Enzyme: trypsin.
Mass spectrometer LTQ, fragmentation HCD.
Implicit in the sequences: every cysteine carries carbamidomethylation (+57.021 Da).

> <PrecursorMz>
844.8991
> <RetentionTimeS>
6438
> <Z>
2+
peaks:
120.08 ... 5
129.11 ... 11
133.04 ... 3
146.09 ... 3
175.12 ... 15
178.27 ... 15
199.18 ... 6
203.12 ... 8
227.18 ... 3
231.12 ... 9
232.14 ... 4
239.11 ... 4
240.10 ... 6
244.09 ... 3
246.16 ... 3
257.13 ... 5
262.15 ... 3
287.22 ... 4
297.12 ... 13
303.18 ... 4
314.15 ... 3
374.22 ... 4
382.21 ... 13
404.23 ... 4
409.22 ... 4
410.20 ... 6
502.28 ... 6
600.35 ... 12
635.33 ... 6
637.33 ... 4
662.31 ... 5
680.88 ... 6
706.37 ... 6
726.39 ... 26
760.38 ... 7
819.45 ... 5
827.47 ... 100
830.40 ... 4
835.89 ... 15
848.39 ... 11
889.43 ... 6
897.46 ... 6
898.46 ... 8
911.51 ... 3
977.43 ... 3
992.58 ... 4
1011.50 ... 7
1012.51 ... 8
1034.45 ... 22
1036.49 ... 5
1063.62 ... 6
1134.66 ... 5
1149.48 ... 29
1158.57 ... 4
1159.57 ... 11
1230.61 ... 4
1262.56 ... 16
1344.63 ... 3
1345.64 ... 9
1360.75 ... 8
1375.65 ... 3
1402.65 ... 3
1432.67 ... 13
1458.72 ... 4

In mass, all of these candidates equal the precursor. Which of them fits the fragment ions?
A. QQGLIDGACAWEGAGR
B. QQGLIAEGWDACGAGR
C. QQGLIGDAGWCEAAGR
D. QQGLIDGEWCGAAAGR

Answer: D
Matches (b and y ions) = 11 for A, 9 for B, 11 for C and 15 for D.

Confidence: 0.99
Peaks accounted for:
1149.48	y11
1034.45	y10
1262.56	y12
175.12	y1
835.89	p-H2O++
297.12	b3-NH3
1432.67	y14
848.39	y8
410.20	b4-NH3
502.28	y6
240.10	b2-NH3
257.13	b2
662.31	y7
239.11	b2-H2O
303.18	y3
232.14	y2
409.22	b4-H2O
374.22	y4
637.33	b6-H2O
133.04	imm(C(cam))
314.15	b3
977.43	y9
1375.65	y13
Further peaks fit a co-eluting peptide: MVIDAFNGNPPQAASR, charge 2, m/z 844.42; its peaks: b2 231.12, y2 262.15, y4 404.23, y7 726.39, y9 897.46, y10 1011.50, y11 1158.57, y13 1344.63